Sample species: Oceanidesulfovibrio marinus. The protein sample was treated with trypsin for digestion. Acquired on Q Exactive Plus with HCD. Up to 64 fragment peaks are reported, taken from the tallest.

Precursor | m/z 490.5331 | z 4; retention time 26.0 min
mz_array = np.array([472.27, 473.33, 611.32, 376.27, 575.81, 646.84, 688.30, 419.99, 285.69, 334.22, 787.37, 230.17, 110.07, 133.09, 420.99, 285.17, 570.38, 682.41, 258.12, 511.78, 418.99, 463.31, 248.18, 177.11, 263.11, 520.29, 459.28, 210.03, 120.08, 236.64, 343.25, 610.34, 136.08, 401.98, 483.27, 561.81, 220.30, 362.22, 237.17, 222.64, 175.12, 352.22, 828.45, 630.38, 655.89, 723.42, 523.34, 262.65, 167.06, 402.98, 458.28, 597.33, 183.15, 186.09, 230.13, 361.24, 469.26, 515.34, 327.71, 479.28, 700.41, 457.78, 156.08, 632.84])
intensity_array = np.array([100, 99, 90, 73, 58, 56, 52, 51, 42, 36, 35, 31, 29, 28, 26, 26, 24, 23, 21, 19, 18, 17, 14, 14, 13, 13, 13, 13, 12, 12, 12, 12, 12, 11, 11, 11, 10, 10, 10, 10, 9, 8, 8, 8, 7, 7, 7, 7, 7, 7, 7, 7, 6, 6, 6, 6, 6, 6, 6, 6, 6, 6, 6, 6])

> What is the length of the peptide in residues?
It contains 14 residues.

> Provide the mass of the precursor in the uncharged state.
It is 1958.103 Da, since (m/z − 1.00728) × 4 gives that value.

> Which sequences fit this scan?
(tmt)-DLLEQHGQAAPPPK(tmt)
P(correct): 99%
Also possible: nothing close

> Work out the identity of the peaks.
110.07,immonium H
186.09,internal-GQ
230.17,cleaved tag
237.17,y2^2
285.69,y3^2
334.22,y4^2
376.27,y1
458.28,b2
473.33,y2
483.27,b6^2
511.78,b7^2
570.38,y3
575.81,b8^2
611.32,b9^2
646.84,b10^2
700.41,b4

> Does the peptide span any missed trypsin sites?
No missed sites.

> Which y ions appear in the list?
y1, y2, y3 and y4.